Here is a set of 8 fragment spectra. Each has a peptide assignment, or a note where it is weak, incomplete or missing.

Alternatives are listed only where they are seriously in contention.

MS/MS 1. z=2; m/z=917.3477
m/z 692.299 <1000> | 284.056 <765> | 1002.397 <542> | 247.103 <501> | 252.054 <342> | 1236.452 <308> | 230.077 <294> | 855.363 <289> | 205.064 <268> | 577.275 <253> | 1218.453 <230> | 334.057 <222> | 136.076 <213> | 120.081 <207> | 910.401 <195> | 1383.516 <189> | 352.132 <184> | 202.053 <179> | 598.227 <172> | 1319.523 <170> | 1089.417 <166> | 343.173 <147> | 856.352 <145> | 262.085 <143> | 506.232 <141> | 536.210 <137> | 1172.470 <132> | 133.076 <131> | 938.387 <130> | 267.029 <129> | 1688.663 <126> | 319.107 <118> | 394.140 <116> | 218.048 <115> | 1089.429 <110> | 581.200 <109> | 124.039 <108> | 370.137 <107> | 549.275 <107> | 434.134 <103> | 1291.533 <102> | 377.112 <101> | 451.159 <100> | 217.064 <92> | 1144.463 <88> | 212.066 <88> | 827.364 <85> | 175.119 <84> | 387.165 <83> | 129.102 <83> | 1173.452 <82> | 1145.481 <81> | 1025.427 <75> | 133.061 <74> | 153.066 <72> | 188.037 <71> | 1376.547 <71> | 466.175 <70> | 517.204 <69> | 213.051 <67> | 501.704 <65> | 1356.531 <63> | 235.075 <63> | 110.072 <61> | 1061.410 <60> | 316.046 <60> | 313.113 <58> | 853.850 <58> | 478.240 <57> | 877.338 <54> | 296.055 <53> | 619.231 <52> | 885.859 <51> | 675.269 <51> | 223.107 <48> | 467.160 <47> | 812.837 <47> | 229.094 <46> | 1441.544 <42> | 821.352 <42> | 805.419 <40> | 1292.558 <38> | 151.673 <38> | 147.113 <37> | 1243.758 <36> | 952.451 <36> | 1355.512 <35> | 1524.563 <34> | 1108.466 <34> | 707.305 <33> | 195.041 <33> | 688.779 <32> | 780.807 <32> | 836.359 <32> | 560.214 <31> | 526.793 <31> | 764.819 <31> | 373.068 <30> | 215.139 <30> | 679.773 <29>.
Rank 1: none found
Precursor neutral mass: 1832.681 Da

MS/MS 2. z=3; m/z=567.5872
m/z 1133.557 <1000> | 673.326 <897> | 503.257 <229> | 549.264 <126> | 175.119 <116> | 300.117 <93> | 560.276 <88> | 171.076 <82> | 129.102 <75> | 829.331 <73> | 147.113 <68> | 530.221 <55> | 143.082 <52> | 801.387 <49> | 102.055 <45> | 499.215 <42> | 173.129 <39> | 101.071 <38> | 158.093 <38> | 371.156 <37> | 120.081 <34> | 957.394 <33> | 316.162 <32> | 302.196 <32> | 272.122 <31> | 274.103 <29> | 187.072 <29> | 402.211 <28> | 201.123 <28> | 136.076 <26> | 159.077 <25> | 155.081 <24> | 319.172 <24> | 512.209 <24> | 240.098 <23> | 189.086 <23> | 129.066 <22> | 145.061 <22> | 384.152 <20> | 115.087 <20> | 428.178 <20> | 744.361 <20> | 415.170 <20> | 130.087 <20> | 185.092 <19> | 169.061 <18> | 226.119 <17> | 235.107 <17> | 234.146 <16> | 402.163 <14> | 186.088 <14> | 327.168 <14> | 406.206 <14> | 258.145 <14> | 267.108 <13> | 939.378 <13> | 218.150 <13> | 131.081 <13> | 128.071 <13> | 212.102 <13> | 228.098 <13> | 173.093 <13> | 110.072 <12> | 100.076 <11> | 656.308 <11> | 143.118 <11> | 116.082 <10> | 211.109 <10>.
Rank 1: unassigned
Precursor neutral mass: 1699.740 Da

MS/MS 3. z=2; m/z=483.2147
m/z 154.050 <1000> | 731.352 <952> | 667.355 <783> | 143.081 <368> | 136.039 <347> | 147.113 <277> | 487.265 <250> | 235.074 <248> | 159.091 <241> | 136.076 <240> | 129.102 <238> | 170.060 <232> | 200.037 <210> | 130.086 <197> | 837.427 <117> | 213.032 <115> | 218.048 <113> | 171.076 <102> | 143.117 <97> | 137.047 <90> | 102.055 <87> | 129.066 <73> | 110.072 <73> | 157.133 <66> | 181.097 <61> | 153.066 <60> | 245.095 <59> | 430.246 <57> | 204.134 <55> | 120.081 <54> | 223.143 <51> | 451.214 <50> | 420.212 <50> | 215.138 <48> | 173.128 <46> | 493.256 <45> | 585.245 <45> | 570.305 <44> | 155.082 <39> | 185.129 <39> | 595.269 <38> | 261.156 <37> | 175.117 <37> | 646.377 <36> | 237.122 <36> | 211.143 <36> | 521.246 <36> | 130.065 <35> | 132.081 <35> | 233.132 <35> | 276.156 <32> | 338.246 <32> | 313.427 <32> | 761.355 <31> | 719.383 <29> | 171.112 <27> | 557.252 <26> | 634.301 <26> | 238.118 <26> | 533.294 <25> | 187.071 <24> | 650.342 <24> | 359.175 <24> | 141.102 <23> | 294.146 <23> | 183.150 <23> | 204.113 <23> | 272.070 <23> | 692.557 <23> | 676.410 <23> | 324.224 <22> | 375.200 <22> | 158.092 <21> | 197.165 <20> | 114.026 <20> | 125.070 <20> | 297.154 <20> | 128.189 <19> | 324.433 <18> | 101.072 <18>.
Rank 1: none found
Precursor neutral mass: 964.415 Da

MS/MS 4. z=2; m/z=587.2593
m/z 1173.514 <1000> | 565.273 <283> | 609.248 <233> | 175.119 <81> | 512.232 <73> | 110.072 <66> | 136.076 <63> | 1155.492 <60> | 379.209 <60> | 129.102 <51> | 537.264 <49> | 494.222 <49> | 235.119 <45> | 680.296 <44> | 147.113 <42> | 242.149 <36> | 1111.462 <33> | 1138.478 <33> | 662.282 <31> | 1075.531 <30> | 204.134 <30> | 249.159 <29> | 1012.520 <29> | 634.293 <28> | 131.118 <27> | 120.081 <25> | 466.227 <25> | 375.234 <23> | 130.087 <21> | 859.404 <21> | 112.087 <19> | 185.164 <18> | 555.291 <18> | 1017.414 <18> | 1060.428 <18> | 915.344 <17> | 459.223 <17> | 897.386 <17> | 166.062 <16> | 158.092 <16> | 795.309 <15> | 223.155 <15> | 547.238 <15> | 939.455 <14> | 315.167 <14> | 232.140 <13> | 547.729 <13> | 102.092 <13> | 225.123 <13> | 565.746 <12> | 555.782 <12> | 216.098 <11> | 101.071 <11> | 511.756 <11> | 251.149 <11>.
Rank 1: none found
Precursor neutral mass: 1172.504 Da

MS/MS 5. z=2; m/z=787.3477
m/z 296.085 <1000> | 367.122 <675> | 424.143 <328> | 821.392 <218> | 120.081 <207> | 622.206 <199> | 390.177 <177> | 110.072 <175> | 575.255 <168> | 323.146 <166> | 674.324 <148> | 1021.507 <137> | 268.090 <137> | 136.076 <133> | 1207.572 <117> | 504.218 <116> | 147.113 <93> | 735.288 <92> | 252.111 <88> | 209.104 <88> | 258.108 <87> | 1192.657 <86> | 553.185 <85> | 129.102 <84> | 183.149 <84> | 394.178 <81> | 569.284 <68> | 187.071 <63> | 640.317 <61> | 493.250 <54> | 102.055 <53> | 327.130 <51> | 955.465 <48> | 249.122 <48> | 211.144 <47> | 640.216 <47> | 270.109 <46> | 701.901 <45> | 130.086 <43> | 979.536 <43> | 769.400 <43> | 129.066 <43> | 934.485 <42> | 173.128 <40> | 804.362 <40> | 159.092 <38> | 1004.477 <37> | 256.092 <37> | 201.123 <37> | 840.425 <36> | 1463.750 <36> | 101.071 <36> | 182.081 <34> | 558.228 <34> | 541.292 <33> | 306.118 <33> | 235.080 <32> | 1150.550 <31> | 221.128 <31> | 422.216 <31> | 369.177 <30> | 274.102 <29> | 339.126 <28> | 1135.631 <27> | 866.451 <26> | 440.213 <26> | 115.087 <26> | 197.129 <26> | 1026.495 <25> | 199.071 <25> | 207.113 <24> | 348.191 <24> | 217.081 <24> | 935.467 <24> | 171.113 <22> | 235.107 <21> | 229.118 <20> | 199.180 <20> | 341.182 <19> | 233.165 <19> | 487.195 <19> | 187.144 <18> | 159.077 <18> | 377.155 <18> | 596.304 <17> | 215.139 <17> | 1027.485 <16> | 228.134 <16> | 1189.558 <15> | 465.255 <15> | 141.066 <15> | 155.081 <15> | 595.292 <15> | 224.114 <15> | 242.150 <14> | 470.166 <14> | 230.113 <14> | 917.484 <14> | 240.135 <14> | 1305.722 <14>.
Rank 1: unassigned
Precursor neutral mass: 1572.681 Da

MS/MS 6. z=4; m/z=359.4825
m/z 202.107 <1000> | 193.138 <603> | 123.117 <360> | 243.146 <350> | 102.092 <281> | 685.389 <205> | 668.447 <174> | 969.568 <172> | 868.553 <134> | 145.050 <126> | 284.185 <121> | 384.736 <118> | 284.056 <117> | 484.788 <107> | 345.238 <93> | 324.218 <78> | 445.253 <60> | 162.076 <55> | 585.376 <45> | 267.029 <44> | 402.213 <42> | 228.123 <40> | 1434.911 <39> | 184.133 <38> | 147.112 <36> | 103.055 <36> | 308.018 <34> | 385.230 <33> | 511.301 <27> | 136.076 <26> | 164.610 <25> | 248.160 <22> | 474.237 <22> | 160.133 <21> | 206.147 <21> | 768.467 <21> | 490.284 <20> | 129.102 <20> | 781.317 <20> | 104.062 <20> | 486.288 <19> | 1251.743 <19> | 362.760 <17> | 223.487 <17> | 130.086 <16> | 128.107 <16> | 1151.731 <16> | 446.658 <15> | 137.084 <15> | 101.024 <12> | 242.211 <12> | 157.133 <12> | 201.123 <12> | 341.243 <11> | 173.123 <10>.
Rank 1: no confident match
Precursor neutral mass: 1433.901 Da

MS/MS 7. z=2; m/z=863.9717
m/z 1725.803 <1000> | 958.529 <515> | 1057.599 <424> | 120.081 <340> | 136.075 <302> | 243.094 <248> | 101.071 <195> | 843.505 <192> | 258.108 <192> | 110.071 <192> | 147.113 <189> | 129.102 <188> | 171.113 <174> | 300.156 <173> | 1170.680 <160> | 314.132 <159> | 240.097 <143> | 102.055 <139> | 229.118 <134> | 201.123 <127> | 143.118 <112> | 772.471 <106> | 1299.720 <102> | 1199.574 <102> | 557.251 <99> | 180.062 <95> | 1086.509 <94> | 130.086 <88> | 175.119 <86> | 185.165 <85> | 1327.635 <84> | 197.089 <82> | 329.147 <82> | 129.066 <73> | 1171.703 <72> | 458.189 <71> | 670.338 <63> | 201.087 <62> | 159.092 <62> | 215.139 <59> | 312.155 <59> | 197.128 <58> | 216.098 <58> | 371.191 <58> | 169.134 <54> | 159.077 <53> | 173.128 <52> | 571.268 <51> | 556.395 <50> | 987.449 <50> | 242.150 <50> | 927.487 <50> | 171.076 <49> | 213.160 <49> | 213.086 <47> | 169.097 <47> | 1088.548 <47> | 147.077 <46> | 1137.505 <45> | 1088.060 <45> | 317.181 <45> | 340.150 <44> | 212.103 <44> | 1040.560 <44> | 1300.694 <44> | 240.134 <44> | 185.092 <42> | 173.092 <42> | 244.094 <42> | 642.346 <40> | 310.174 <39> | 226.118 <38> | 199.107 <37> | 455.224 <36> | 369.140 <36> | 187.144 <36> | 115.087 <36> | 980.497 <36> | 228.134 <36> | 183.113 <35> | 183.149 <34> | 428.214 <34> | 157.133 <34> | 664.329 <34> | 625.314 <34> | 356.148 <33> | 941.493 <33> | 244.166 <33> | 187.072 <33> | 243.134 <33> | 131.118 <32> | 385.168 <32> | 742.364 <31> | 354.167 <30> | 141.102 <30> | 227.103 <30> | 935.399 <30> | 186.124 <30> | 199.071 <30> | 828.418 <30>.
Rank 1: none found
Precursor neutral mass: 1725.929 Da

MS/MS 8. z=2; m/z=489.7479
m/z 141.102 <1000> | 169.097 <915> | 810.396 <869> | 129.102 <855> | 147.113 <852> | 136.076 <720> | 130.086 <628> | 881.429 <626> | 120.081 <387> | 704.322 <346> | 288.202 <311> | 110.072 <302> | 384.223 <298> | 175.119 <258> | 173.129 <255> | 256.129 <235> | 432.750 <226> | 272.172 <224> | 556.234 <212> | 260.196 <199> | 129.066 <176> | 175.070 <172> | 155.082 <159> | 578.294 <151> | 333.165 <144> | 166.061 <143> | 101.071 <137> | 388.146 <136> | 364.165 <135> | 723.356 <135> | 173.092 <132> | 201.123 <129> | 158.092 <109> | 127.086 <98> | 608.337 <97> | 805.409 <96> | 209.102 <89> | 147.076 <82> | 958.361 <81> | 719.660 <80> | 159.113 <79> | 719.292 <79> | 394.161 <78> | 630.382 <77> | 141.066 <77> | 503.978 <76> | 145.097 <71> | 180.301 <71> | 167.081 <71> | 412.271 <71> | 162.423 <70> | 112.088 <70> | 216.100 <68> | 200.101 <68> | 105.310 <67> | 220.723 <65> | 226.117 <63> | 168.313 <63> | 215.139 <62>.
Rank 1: unassigned
Precursor neutral mass: 977.481 Da

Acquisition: The biological material was derived from Danio rerio. The study tests how loss of Opa1, the gene behind autosomal optic atrophy, affects mitochondrial proteins in vivo, using zebrafish opa1 crispant larvae. Heads of opa1 crispant and buffer-injected control larvae at about 123 hours post fertilisation were compared by label-free proteomics. Proteolysis was carried out with trypsin. For these measurements the instrument was Q Exactive. Peaks come from MaxQuant's processed lists, in which most multiply charged fragments are given as 1+.